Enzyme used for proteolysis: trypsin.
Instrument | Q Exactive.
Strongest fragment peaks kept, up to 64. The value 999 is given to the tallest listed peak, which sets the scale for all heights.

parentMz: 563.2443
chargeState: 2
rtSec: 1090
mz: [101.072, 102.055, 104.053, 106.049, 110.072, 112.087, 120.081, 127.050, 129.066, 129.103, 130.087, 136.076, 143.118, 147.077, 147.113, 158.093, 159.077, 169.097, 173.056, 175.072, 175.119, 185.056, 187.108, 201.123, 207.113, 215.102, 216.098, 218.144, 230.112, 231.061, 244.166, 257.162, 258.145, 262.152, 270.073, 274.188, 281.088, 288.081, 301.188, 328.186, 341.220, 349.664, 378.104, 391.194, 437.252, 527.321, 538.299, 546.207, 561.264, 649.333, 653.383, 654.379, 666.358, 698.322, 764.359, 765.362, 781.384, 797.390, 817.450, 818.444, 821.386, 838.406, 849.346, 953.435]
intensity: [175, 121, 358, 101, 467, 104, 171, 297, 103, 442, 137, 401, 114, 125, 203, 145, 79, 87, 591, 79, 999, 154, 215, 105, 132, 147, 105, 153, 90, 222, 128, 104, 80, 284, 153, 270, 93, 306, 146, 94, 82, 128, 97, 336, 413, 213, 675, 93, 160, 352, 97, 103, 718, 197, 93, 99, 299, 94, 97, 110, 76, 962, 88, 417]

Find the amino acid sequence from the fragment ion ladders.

The 2+ precursor ion, m/z 563.2443, has neutral mass 1124.474 Da.

With water plus a proton (19.018) as the starting point, the y ladder from the C-terminus reads:
y1 175.119: +156.101 = R
y2 274.188: +99.069 = V
y3 437.252: +163.064 = Y
y4 538.299: +101.047 = T
y5 666.358: +128.059 = Q
y6 781.384: +115.026 = D
y7 838.406: +57.022 = G
y8 953.435: +115.029 = D
Last y ion to whole peptide (MH+): 172.05 = a gap, perhaps D + G

The b series goes from the N-terminus, and its starting value is a proton (1.007):
b2 173.056: +172.049 = a gap, perhaps D + G
b3 288.081: +115.025 = D

Combined: <172.049>DGDQTYVR. These steps give only the mass of each gap.

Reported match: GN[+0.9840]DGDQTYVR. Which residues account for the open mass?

- GN[+0.9840]: calculated 172.048, observed 172.049
The peptide's calculated mass is 1124.473 Da.

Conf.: 0.98
Ion assignments:
175.119 y1
274.188 y2
437.252 y3
538.299 y4
666.358 y5
781.384 y6
391.194 y6++
838.406 y7
953.435 y8
173.056 b2
288.081 b3
158.093 y1-NH3
257.162 y2-NH3
649.333 y5-NH3
764.359 y6-NH3
821.386 y7-NH3
270.073 b3-H2O
230.112 internal QT
231.061 internal N[+0.9840]D
101.072 immonium Q
112.087 immonium R-NH3
136.076 immonium Y